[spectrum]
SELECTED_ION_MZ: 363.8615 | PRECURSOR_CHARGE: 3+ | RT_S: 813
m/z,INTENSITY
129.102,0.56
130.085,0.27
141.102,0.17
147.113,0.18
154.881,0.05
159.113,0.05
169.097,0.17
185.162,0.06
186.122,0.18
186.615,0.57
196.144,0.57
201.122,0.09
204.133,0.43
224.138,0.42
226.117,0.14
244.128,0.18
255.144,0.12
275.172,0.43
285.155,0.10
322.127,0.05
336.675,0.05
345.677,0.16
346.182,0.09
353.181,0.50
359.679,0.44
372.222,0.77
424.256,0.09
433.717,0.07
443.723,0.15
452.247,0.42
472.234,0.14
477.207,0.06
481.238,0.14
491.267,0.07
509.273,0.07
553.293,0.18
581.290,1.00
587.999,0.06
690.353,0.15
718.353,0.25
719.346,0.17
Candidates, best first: {"QLEVE[Dehydrated]HPAGK": "low", "QLE[Dehydrated]VEHPAGK": "very low"}
Taxon: Caenorhabditis elegans
Fragment annotation for the first candidate: y1-H2O at 129.102, y1-NH3 at 130.085, internal PA-CO at 141.102, y1 at 147.113, internal PA at 169.097, y2-H2O at 186.122, y4^2 at 186.615, y2 at 204.133, b2-H2O at 224.138, internal PAG at 226.117, y5^2 at 255.144, y3 at 275.172, b3-H2O at 353.181, b6^2 at 359.679, y4 at 372.222, b8^2 at 443.723, b4-H2O at 452.247, b9^2 at 472.234, internal EVE[Dehydrated]H at 477.207, a5 at 553.293, b5 at 581.290, a6 at 690.353, b6 at 718.353

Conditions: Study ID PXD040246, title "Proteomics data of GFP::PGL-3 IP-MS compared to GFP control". Species sampled: Caenorhabditis elegans. Experimental condition: material: embryos; treatment: heat stress (26 °C); extract: GFP-Trap immunoprecipitation. The enzyme used for digestion was trypsin. Fragment spectra were generated by HCD and measured on Orbitrap Exploris 480.